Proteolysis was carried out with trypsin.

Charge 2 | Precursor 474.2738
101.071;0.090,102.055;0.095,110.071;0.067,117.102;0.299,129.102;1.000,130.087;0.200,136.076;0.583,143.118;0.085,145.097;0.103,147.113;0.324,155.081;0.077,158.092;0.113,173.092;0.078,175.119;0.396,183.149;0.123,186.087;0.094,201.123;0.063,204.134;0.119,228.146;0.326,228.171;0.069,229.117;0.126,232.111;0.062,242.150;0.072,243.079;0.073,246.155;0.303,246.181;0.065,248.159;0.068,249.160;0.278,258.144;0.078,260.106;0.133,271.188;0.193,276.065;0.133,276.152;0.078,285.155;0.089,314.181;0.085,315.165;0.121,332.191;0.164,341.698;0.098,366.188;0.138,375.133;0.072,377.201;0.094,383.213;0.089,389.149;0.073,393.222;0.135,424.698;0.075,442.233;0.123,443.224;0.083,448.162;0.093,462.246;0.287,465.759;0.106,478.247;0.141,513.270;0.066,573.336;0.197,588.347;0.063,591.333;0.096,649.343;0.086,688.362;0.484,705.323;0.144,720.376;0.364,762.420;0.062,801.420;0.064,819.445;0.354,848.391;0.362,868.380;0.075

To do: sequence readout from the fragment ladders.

Taking the precursor at m/z 474.2738 with its charge of 2+, we get a neutral mass of 946.533 Da.

With water plus a proton (19.018) as the starting point, the y ladder from the C-terminus reads:
y1 147.113: +128.095 = K
y2 276.152: +129.039 = E
y3 377.201: +101.049 = T
y4 478.247: +101.046 = T
y5 591.333: +113.086 = L/I
y6 720.376: +129.043 = E
y7 819.445: +99.069 = V
From the last y ion to the intact peptide (MH+): 128.10 = K

b ladder (N-terminus first), start = proton (1.007):
b2 228.171: +227.164 = a gap (could be K + V, in either order)
b 801.420: +573.249 = a gap, left open
From the final b ion to the full peptide (MH+, water subtracted): 128.11 = K

For the matched peptide, KVEITTEK, the calculated mass is 946.534 Da. Note that the steps do not separate L from I.

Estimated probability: 99%
Fragment ions:
102.06 imm E
129.10 y1-H2O
130.09 y1-NH3
147.11 y1
228.17 b2
258.14 y2-H2O
276.15 y2
377.20 y3
465.76 parent-NH3²⁺
478.25 y4
591.33 y5
720.38 y6
801.42 b7
819.45 y7